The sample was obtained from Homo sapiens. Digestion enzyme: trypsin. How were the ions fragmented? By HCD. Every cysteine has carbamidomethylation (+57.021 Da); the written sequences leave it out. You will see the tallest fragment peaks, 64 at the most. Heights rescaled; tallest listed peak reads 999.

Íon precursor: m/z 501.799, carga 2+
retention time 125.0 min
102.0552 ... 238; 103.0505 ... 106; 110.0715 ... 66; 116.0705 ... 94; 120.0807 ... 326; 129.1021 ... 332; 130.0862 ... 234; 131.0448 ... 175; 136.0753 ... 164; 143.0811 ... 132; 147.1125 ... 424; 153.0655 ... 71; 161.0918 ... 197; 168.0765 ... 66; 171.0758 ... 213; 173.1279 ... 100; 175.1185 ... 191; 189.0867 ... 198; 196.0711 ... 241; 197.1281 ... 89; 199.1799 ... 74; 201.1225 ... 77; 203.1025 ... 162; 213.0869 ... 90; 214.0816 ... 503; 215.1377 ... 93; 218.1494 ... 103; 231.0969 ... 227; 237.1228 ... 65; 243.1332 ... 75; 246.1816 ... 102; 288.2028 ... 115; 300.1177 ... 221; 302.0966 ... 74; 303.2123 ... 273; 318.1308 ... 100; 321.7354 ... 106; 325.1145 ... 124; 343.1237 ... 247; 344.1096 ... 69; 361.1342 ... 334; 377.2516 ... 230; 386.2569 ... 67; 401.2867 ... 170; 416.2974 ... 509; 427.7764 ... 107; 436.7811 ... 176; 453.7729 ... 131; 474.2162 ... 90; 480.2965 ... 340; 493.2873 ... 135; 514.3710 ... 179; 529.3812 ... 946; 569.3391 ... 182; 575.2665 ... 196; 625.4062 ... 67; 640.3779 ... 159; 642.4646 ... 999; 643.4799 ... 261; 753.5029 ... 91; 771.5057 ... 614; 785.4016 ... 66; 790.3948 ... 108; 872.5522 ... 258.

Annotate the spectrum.
- imm. E, 102.0552
- a1, 103.0505
- y1-H2O, 129.1021
- y1-NH3, 130.0862
- b1, 131.0448
- y1, 147.1125
- b2-H2O, 214.0816
- y2, 246.1816
- y6++, 321.7354
- b3-H2O, 343.1237
- b3, 361.1342
- y7-H2O++, 377.2516
- y7++, 386.2569
- y4, 416.2974
- y8-H2O++, 427.7764
- y8++, 436.7811
- b4, 474.2162
- prec-NH3++, 493.2873
- y5, 529.3812
- y6, 642.4646
- y7-H2O, 753.5029
- y7, 771.5057
- y8, 872.5522

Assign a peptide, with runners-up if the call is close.
[Carbamyl]-STELLLGVK
Estimated probability: 0.90

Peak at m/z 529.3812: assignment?
m/z 529.3812 is y5: the last 5 residues (LLGVK), charge 1+.

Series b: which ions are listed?
b1, b3 and b4.

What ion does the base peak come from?
That's y6 at m/z 642.4646, in other words the last 6 residues (LLLGVK), charge 1+.